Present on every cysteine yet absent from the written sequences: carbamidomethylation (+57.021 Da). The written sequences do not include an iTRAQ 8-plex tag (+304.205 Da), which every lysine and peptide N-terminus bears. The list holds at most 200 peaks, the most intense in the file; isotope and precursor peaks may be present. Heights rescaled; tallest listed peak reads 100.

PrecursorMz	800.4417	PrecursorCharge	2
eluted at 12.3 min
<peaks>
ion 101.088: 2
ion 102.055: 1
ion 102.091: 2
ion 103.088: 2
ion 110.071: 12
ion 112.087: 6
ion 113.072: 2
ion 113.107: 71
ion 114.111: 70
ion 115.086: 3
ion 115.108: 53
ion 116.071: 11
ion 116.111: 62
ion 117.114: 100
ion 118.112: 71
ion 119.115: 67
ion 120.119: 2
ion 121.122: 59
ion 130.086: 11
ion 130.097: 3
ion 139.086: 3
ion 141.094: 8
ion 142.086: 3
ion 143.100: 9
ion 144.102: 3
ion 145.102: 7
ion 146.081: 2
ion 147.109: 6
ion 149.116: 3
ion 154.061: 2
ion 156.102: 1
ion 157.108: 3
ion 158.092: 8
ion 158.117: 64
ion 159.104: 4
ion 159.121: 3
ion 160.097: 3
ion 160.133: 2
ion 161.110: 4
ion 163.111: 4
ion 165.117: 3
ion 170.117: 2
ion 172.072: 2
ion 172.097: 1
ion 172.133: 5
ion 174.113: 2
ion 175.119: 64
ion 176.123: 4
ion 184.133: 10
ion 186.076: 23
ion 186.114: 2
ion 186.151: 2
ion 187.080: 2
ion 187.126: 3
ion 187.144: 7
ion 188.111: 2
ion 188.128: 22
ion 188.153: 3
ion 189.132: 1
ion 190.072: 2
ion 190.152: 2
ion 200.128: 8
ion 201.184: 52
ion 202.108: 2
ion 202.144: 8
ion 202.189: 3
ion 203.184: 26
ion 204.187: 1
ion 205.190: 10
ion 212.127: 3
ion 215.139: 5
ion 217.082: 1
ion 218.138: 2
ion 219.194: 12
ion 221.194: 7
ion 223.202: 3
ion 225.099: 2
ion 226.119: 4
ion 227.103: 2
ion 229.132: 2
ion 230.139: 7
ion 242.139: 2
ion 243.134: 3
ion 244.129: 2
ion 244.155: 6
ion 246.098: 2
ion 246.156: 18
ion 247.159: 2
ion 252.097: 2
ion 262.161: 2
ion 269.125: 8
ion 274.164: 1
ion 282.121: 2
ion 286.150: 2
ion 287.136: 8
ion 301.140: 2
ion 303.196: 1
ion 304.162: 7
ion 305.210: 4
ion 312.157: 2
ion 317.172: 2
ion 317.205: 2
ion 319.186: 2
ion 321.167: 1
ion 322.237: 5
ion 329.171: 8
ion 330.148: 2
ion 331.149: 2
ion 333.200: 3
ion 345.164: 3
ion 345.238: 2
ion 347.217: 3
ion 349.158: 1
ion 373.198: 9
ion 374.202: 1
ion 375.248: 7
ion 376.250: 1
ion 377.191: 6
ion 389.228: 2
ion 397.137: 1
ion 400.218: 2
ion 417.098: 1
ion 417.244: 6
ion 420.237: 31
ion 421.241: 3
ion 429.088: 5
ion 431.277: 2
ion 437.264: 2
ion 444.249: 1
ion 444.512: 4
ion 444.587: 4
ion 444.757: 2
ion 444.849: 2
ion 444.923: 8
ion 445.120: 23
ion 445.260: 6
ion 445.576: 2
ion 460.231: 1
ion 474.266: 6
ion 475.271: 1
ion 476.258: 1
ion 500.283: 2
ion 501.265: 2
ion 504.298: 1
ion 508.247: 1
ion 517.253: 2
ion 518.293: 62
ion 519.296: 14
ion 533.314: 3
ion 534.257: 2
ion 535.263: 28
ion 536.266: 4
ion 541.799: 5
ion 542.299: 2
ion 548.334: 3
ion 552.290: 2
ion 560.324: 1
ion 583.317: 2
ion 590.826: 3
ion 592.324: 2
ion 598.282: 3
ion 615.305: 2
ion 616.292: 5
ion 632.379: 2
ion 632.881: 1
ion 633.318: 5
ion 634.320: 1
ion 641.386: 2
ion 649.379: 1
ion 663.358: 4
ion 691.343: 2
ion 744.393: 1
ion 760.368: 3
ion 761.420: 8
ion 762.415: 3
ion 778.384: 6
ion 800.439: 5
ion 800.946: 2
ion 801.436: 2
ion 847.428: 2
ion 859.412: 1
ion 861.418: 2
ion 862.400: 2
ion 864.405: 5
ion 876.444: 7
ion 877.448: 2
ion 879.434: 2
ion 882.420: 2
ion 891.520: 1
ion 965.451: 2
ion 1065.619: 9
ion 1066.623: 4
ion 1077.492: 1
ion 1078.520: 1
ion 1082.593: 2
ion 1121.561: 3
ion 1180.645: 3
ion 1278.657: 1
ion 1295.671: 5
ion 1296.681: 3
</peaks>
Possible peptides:
- DDKDTIER (99%)
Chemical formula: C53[13C]14H114N18[15N]2O24 | Monoisotopic mass: 1598.8725 Da | Error: -2.3 ppm | Bond coverage: 7 of 7 | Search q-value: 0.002 | From protein: Rac family small GTPase 3 (Rac3, M0R5T4) | Measured neutral mass: 1598.869 Da | Order taken from the database: none
Peak labels: 175.119 y(1)+ | 304.162 y(2)+ | 417.244 y(3)+ | 518.293 y(4)+ | 633.318 y(5)+ | 1065.619 y(6)+ | 533.314 y(6)++ | 1180.645 y(7)+ | 590.826 y(7)++ | 420.237 b(1)+ | 535.263 b(2)+ | 1082.593 b(4)+ | 541.799 b(4)++ | 592.324 b(5)++ | 157.108 y(1)-H2O+ | 158.092 y(1)-NH3+ | 286.150 y(2)-H2O+ | 287.136 y(2)-NH3+ | 400.218 y(3)-NH3+ | 500.283 y(4)-H2O+ | 501.265 y(4)-NH3+ | 615.305 y(5)-H2O+ | 616.292 y(5)-NH3+ | 517.253 b(2)-H2O+ | 583.317 b(5)-H2O++ | 800.439 p++ | 649.379 int. KDT | 663.358 int. DKD | 102.055 imm(E) | 112.087 imm(R-NH3) | 305.210 intact tag | 113.107 tag reporter | 114.111 tag reporter | 115.108 tag reporter | 116.111 tag reporter | 117.114 tag reporter | 118.112 tag reporter | 119.115 tag reporter | 120.119 tag reporter | 121.122 tag reporter | 176.123 y(1)+ isotope | 421.241 b(1)+ isotope | 519.296 y(4)+ isotope | 536.266 b(2)+ isotope | 542.299 b(4)++ isotope | 634.320 y(5)+ isotope | 800.946 p++ isotope | 801.436 p++ 2nd isotope | 1066.623 y(6)+ isotope

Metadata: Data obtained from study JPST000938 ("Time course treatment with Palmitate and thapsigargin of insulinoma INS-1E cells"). Species: Rattus rattus. The sample: material: INS-1E insulinoma cells; strain: INS-1E. Protein digestion was performed with trypsin. Mass spectrometer LTQ Orbitrap Velos, fragmentation HCD.